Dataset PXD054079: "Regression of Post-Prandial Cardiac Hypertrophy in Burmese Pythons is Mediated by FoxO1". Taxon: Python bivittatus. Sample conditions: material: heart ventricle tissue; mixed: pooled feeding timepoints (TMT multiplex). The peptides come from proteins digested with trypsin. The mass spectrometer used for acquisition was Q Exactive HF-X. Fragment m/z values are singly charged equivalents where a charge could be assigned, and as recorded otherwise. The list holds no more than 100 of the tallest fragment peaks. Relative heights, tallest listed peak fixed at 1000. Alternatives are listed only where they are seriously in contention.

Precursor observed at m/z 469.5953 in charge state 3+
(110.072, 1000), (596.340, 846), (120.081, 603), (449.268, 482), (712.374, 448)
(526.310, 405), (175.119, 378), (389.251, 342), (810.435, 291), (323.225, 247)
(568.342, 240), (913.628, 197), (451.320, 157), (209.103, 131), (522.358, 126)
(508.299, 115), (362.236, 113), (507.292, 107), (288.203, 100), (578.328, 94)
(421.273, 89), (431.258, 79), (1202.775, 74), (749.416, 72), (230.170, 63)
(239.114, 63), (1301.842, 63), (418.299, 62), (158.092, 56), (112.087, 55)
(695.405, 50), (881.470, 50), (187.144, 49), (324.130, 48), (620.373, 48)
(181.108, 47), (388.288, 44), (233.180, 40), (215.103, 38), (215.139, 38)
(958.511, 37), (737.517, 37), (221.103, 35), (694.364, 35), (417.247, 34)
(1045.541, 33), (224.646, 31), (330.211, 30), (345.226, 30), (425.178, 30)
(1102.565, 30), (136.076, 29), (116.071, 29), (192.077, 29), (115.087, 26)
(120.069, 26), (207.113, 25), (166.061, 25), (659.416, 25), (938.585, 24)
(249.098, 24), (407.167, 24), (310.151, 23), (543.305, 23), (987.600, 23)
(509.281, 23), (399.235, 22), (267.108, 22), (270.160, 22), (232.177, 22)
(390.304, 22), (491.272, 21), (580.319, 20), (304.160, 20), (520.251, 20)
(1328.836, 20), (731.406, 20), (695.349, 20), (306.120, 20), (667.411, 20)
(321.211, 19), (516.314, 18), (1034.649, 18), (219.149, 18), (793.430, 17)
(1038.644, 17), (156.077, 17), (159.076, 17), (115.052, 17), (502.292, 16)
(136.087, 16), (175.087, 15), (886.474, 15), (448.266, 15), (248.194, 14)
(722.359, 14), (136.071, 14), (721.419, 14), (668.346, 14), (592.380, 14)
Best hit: (tmtpro)-GSFVDAHTIR (99%)
Modifications: a TMTpro tag on the N-terminus
Elemental formula: C56[13C]7H100N16[15N]2O18
Monoisotopic mass: 1405.7639 Da
Explained intensity: 74%
Cleavages seen: 9 of 9
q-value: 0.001
Protein match: Thioredoxin reductase 2, mitochondrial isoform X1 (TXNRD2, A0A9F2NR07)
Residues: 148-157
Residues whose order the peaks leave open: none
What each peak is: 175.119 [y1], 288.203 [y2], 389.251 [y3], 526.310 [y4], 712.374 [y6], 958.511 [y8], 1045.541 [y9], 362.236 [b1], 449.268 [b2], 596.340 [b3], 695.405 [b4], 810.435 [b5], 881.470 [b6], 158.092 [y1-NH3], 508.299 [y4-H2O], 509.281 [y4-NH3], 580.319 [y5-NH3], 694.364 [y6-H2O], 695.349 [y6-NH3], 793.430 [y7-H2O], 431.258 [b2-H2O], 578.328 [b3-H2O], 421.273 [a2], 568.342 [a3], 667.411 [a4], 181.108 [int(AH-CO)], 187.144 [int(TI-CO)], 209.103 [int(AH)], 215.103 [int(VD)], 215.139 [int(TI)], 221.103 [int(HT-H2O)], 239.114 [int(HT)], 310.151 [int(AHT)], 324.130 [int(DAH)], 425.178 [int(DAHT)], 110.072 [immonium H], 112.087 [immonium R-NH3], 120.081 [immonium F]